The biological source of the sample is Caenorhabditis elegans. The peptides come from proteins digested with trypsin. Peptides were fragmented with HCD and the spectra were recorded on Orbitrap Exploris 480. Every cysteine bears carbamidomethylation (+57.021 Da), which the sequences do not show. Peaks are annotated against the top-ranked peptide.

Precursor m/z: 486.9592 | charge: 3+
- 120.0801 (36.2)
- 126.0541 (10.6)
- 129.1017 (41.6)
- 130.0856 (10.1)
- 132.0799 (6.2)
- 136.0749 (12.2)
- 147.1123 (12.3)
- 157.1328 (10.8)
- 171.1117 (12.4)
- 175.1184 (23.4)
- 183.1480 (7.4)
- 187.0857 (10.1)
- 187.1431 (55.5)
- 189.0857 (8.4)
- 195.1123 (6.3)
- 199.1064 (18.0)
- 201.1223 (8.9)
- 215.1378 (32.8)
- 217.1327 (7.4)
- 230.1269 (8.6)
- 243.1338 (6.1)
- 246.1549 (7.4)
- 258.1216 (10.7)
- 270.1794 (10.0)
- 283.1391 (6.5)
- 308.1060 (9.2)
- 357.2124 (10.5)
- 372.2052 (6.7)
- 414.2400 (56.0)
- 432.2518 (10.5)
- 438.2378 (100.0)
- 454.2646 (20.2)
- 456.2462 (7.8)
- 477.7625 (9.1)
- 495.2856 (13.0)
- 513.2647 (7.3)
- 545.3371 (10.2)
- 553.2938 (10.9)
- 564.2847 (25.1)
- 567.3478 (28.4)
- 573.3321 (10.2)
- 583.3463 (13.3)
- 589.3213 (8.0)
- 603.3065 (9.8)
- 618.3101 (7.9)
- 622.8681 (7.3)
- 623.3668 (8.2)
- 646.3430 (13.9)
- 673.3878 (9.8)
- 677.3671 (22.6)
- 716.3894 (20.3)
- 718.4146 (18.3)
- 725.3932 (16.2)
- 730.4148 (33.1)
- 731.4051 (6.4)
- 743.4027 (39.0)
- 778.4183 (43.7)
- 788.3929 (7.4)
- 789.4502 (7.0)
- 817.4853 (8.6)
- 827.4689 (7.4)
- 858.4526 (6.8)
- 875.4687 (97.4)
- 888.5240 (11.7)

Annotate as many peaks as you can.
175.1184  y1 +R
718.4146  y6
817.4853  y7 +V
888.5240  y8 +A
495.2856  y9++ +T
573.3321  y11++ +GV
622.8681  y12++ +V
215.1378  b2 +TL
187.1431  a2
623.3668  y12++ isotope

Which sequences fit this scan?
TLVGVTAVTTVNKR, confident

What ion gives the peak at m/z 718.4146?
At m/z 718.4146 the ion is y6, which denotes the last 6 residues (TTVNKR), charge 1+.

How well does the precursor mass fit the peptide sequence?
theoretical_mz=486.9595; error=-0.6 ppm.

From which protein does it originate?
General transcription and DNA repair factor IIH helicase/translocase subunit XPB (xpb-1, Q95PZ4), residues 354 to 367.